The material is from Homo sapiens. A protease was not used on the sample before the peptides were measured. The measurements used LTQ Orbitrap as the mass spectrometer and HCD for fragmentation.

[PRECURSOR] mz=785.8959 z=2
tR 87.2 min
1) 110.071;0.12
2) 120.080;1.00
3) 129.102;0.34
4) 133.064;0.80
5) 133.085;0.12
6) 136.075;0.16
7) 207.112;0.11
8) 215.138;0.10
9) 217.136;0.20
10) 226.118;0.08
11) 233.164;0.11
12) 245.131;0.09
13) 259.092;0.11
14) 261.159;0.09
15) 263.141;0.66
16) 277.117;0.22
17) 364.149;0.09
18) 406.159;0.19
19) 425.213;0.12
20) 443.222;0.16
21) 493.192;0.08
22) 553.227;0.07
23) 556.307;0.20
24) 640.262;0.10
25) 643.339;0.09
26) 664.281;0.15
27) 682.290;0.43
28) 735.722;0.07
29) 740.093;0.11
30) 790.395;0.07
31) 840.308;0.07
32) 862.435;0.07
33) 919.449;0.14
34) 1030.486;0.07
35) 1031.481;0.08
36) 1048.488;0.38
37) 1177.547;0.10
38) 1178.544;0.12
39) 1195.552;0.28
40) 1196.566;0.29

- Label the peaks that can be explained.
  y2 +ML	263.141
b4	443.222
b5 +L	556.307
b6 +S	643.339
b8 +FE	919.449
b9 +E	1048.488
b10 +F	1195.552
y2-H2O	245.131
b4-H2O	425.213
b9-H2O	1030.486
b10-H2O	1177.547
int. FI-CO	233.164
int. EE	259.092
int. FI	261.159
int. FE	277.117
int. SFE	364.149
int. FEE	406.159
int. SFEE	493.192
int. FEEF	553.227
immonium F	120.080
b9-H2O isotope	1031.481
b10-H2O isotope	1178.544
b10 isotope	1196.566

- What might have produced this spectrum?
  ADKQLSFEEFIML (99%)

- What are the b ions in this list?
  b4, b5, b6, b8, b9 and b10.